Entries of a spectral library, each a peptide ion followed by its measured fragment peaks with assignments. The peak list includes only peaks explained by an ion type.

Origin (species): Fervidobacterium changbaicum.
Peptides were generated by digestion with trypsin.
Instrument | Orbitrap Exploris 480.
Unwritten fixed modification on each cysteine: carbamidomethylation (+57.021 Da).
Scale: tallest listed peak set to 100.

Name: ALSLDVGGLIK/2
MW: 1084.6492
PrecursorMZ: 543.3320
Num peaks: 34
129.102 8 y1-H2O
130.086 4 y1-NH3
143.117 2 internal GL-CO
147.113 9 y1
157.133 100 a2
171.112 1 internal GL
173.128 22 internal LS-CO
183.112 2 internal LS-H2O
185.128 37 b2
187.108 2 internal DV-CO
201.123 10 internal LS
214.119 1 internal VGG
215.100 1 internal DV
228.134 3 internal GGL
229.118 1 internal LD
254.150 8 b3-H2O
260.196 8 y2
272.159 12 b3
298.138 2 internal SLD-H2O
316.150 8 internal SLD
327.205 3 internal VGGL
329.148 3 internal DVGG
341.217 1 internal GGLI
367.234 2 b4-H2O
373.280 2 y3
412.292 2 y4-H2O
415.220 1 internal SLDV
430.303 3 y4
487.324 19 y5
586.390 21 y6
701.419 37 y7
814.501 15 y8
883.526 2 y9-H2O
901.534 61 y9
Match probability: 0.99